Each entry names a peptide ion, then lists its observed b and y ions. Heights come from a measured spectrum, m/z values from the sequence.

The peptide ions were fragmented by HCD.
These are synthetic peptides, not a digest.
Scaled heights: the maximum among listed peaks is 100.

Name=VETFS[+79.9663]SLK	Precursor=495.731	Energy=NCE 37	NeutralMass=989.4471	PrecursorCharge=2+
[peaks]
147.113/100 = y1
229.118/87 = b2
260.197/39 = y2
330.166/9 = b3
347.229/11 = y3
762.343/28 = y6

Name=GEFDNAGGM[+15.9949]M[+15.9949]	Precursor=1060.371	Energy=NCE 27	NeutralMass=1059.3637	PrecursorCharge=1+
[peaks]
166.053/20 = y1
187.071/3 = b2
313.089/57 = y2
334.140/3 = b3
370.110/43 = y3
427.132/100 = y4
449.167/5 = b4
498.169/69 = y5
563.210/6 = b5
612.212/26 = y6
634.247/27 = b6
691.268/9 = b7
727.239/13 = y7
748.290/10 = b8
874.307/15 = y8
895.325/17 = b9

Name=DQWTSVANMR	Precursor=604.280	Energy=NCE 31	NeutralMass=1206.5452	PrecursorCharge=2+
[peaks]
175.119/8 = y1
244.093/73 = b2
306.159/4 = y2
420.202/8 = y3
430.172/9 = b3
491.239/35 = y4
531.220/4 = b4
590.308/22 = y5
677.340/73 = y6
778.388/100 = y7
788.357/1 = b7
964.467/95 = y8

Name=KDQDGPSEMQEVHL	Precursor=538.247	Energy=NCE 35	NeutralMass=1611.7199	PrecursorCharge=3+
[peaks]
132.102/23 = y1
244.129/5 = b2
269.161/100 = y2
272.622/3 = b5++
364.664/3 = b7++
368.229/26 = y3
372.188/10 = b3
378.689/8 = y6++
497.272/26 = y4
544.236/49 = b5
625.330/28 = y5
641.289/3 = b6
728.321/15 = b7
756.371/28 = y6
857.364/36 = b8
885.413/8 = y7
972.445/5 = y8
988.404/3 = b9